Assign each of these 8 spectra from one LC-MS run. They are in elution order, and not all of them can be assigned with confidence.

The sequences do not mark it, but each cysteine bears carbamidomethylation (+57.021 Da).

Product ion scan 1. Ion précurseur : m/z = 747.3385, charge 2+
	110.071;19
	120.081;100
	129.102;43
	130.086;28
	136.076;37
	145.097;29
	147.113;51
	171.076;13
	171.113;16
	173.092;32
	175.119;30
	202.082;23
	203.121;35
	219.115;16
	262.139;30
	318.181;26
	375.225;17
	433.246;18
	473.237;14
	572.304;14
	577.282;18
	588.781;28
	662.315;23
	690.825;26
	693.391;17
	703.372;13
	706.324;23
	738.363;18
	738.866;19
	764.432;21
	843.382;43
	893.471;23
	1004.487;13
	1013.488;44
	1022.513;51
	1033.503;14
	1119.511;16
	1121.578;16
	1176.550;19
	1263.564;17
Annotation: y1 = 175.12, y9 = 1033.50, y11 = 1263.56, a2 = 203.12
Peptide: MVDDGSGEVQVW(+15.99)R
Confidence in the match: 35%

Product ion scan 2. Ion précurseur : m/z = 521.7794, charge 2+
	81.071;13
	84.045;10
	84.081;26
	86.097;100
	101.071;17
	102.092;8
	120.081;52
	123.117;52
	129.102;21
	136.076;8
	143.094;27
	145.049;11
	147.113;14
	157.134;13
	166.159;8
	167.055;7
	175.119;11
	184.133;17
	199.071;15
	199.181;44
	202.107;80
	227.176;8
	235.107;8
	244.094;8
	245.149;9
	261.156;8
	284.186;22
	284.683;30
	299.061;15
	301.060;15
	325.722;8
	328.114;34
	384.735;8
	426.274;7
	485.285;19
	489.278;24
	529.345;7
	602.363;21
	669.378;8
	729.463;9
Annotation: y1 = 175.12, y5 = 489.28, y6 = 602.36, b2 = 199.07, b3 = 328.11, imm E-H2O = 84.05, imm L/I = 86.10
Peptide: (+26.02)-DGEIIGLSGR
Confidence in the match: 85%
Precursor mass error: -1.2 ppm | Matched intensity: 26%

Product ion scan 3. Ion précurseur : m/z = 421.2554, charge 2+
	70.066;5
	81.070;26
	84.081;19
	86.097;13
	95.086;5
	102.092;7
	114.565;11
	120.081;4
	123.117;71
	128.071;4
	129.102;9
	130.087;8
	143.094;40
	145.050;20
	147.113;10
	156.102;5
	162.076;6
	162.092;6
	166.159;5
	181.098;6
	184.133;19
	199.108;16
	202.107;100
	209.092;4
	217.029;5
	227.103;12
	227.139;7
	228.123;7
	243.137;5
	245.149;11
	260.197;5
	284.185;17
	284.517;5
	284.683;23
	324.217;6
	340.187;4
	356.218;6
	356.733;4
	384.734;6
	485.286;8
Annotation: y1 = 147.11, y2 = 260.20, b2 = 227.10, b3 = 340.19, y1-H2O = 129.10, y1-NH3 = 130.09, b2-H2O = 209.09, a1 = 128.07, a2 = 199.11, imm K-NH3 = 84.08, imm L/I = 86.10
Peptide: (+26.02)-EALELLK
Confidence in the match: 30%
Other contenders: (+26.02)-EALELIK - 5%
These differ only by I and L, which have the same mass.

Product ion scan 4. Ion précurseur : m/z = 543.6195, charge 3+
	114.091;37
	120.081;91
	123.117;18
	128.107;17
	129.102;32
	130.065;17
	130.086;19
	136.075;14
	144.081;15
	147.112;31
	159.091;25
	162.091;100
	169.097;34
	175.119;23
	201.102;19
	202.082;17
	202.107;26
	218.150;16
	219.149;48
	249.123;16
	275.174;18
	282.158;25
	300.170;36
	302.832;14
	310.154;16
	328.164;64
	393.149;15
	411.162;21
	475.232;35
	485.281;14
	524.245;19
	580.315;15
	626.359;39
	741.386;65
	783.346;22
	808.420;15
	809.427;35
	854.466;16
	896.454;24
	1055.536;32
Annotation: y1 = 147.11, y2 = 218.15, y6 = 626.36, y7 = 741.39, y8 = 854.47, y10 = 1055.54, b2 = 328.16, b3 = 475.23, y1-H2O = 129.10, y1-NH3 = 130.09, b2-H2O = 310.15, a1 = 114.09, a2 = 300.17, internal SN = 202.08, internal DGTH = 411.16, imm F = 120.08, imm W = 159.09
Peptide: (+42.01)-VWFVSNIDGTHIAK
Confidence in the match: 85%
Precursor mass error: +0.5 ppm | Matched intensity: 51%

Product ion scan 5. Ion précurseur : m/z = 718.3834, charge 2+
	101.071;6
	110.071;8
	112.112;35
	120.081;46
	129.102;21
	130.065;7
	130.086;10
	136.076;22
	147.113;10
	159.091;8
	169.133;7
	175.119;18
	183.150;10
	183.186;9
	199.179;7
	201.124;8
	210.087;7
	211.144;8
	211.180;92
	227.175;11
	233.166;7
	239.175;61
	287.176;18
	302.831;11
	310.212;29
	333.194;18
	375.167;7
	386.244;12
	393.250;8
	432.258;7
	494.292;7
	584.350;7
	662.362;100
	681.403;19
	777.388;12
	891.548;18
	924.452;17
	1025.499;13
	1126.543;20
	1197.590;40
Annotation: y1 = 175.12, y6 = 662.36, y7 = 777.39, y8 = 924.45, y9 = 1025.50, y10 = 1126.54, y11 = 1197.59, b2 = 239.18, b3 = 310.21, b4-H2O = 393.25, b5-H2O = 494.29, a2 = 211.18, imm F = 120.08, imm Y = 136.08
Peptide: (+26.02)-VLATTFDPYLGGR
Confidence in the match: 80%

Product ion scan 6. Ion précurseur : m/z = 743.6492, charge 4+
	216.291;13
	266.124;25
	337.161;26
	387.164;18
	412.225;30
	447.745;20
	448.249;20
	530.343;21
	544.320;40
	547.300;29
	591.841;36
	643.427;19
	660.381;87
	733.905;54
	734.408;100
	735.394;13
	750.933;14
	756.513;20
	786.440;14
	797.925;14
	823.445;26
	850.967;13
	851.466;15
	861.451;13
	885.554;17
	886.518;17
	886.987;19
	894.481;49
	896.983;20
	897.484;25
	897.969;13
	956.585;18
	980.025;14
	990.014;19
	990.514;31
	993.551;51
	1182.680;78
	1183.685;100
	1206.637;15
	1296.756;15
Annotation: y4 = 530.34, y5 = 643.43, y6 = 756.51, y7 = 885.55, y8 = 956.59, y10 = 1182.68, y10 2+ = 591.84, y15 2+ = 861.45, y16 2+ = 896.98, y17 2+ = 990.01, b3 = 266.12, b4 = 337.16, b6 = 547.30, b7 = 660.38, b8 = 823.45, b8 2+ = 412.23, b9 = 894.48, b9 2+ = 447.75, b10 = 993.55, b9 2+ M+1 = 448.25, y16 2+ M+1 = 897.48, y17 2+ M+1 = 990.51, y10 M+1 = 1183.69
Peptide: GHAAPILYAVWAEAGFLPEAELLNLRK, carrying a sodium ion in place of a proton (+21.982 Da) at an undetermined site
Confidence in the match: 90%
Species: Mus musculus

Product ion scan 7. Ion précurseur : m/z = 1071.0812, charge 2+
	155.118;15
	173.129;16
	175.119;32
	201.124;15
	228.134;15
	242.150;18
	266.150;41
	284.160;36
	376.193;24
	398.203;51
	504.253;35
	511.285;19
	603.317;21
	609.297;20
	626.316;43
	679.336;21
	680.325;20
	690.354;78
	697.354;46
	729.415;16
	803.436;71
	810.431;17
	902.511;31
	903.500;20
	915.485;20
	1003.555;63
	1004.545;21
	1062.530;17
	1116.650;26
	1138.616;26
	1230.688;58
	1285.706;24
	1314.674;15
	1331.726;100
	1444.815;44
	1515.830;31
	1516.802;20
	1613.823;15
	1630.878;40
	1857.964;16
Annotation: y1 = 175.12, y3 = 376.19, y4 = 504.25, y5 = 603.32, y6 = 690.35, y7 = 803.44, y8 = 902.51, y9 = 1003.56, y10 = 1116.65, y11 = 1230.69, y12 = 1331.73, y13 = 1444.82, y14 = 1515.83, y15 = 1630.88, b2 = 284.16, b3 = 398.20, b4 = 511.29, b5 = 626.32, b6 = 697.35, b7 = 810.43, b10 = 1138.62, y15-NH3 = 1613.82, b2-H2O = 266.15, b5-NH3 = 609.30, b6-H2O = 679.34, b6-NH3 = 680.33, internal TV-CO = 173.13, internal TV = 201.12, internal NL = 228.13
Peptide: (+42.01)-LQNLDALTNLTVLSVQSNR
Confidence in the match: 70%

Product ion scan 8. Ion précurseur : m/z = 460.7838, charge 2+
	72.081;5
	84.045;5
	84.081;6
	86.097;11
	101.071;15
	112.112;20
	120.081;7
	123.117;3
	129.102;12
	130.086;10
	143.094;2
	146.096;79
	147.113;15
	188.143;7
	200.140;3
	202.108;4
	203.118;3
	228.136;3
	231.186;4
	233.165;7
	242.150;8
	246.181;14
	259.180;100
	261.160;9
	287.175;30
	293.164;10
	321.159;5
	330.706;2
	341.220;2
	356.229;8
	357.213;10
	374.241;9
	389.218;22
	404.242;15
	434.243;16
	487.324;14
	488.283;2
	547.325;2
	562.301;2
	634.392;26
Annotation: y1 = 147.11, y2 = 246.18, y3 = 374.24, y4 = 487.32, y5 = 634.39, b2 = 287.18, b3 = 434.24, b4 = 547.33, y1-H2O = 129.10, y1-NH3 = 130.09, y3-H2O = 356.23, y3-NH3 = 357.21, a1 = 112.11, a2 = 259.18, internal QV-CO = 200.14, internal QV = 228.14, internal FL-CO = 233.17, internal LQ = 242.15, internal FL = 261.16, internal LQV = 341.22, internal FLQ = 389.22, internal FLQV = 488.28, imm V = 72.08, imm Q-NH3 = 84.05, imm K-NH3 = 84.08, imm L/I = 86.10, imm Q = 101.07, imm F = 120.08
Peptide: (+26.02)-LFFLQVK
Confidence in the match: 85%
Precursor mass error: -0.1 ppm | Matched intensity: 74%

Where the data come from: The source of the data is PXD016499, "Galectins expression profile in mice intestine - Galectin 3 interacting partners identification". The sample under study is from Mus musculus. Cleaved with trypsin. Precursors were fragmented using HCD.